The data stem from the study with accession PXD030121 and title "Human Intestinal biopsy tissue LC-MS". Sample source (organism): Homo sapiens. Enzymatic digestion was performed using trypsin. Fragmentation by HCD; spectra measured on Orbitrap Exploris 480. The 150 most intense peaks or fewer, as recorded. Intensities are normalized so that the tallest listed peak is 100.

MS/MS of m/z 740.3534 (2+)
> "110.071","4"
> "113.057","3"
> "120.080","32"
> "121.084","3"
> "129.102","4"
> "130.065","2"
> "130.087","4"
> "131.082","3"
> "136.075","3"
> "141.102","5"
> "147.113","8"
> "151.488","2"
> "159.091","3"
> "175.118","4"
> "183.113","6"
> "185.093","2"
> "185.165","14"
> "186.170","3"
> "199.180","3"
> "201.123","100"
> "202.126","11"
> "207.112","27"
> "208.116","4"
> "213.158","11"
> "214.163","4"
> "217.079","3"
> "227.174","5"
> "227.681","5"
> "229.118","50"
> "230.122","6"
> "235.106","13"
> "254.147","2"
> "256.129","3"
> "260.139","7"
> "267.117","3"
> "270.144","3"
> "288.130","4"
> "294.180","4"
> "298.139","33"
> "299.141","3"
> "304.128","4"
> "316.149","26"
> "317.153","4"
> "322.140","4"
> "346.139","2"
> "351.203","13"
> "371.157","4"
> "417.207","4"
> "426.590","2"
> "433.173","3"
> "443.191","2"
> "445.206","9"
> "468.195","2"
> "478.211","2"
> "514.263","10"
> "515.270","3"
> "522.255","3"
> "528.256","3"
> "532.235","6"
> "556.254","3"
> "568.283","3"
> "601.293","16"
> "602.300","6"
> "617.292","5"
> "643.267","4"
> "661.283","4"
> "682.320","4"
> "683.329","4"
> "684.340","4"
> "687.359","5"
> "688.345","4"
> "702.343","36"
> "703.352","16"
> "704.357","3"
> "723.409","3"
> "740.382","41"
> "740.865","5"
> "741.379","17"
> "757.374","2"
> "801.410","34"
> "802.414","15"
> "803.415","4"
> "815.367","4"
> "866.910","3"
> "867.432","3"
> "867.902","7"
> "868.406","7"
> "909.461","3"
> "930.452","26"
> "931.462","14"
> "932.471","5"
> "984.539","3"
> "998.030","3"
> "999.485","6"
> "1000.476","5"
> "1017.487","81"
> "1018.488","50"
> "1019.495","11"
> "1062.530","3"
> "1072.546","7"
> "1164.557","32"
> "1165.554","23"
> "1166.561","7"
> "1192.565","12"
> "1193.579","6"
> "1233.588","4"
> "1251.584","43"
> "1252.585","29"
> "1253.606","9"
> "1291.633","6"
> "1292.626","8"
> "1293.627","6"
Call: DLSFSEVTSYGFK
Conf.: 99%
Other contenders: none
PTMs: none
Formula: C68H98N14O23
Source protein: Collagen alpha-1(XII) chain (COL12A1, Q99715)
Protein positions: 637-649
Organism: Homo sapiens
Measured neutral mass: 1478.692 Da
Order not fixed by the main ion series: D1-L2
Peak annotations:
120.080  imm F
121.084  imm F iso1
129.102  y1-H2O
130.087  y1-NH3
136.075  imm Y
147.113  y1
201.123  a2
202.126  a2 iso1
207.112  int. SF-CO
208.116  int. SF-CO iso1
217.079  int. SE
229.118  b2
230.122  b2 iso1
235.106  int. SF
294.180  y2
298.139  b3-H2O
299.141  b3-H2O iso1
304.128  int. SFS-H2O
316.149  b3
317.153  b3 iso1
322.140  int. SFS
351.203  y3
445.206  b4-H2O
514.263  y4
515.270  y4 iso1
532.235  b5-H2O
601.293  y5
602.300  y5 iso1
617.292  y11-H2O^2
661.283  b6-H2O
702.343  y6
703.352  y6 iso1
704.357  y6 iso2
801.410  y7
802.414  y7 iso1
803.415  y7 iso2
930.452  y8
931.462  y8 iso1
932.471  y8 iso2
999.485  y9-H2O
1017.487  y9
1018.488  y9 iso1
1019.495  y9 iso2
1164.557  y10
1165.554  y10 iso1
1166.561  y10 iso2
1251.584  y11
1252.585  y11 iso1